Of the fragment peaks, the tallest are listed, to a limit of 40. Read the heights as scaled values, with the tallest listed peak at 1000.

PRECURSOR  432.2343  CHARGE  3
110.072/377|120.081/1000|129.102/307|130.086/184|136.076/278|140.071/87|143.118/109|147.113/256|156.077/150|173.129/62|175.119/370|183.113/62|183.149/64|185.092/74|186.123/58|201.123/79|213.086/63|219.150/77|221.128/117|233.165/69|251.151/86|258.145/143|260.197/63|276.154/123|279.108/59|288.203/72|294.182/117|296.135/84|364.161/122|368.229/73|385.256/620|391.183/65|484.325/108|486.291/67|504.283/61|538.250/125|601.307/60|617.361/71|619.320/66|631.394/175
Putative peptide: KLTVSEVFDEK
Confidence: 90%
Elemental formula: C58H95N13O20 | Monoisotopic mass: 1293.6816 Da | Precursor mass error: -0.4 ppm | Share of listed intensity explained: 37% | Bonds covered: 4 of 10 | Observed mass: 1293.681 Da
What each peak is: 147.11 y1, 276.15 y2, 391.18 y3, 538.25 y4, 129.10 y1-H2O, 130.09 y1-NH3, 258.15 y2-H2O, 619.32 y5-H2O, 120.08 immonium F

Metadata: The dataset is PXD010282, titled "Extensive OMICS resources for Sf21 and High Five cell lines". Organisms in this study: Spodoptera frugiperda and Trichoplusia ni. Conditions of this sample: strain: Sf21; material: cells; extract: tryptic peptides, high pH reversed-phase prefractionated; method: MaxQuant Andromeda peak list, HCD FTMS. Digestion was done with trypsin. The peak lists were processed by MaxQuant, which moves fragments of known charge to their 1+ m/z.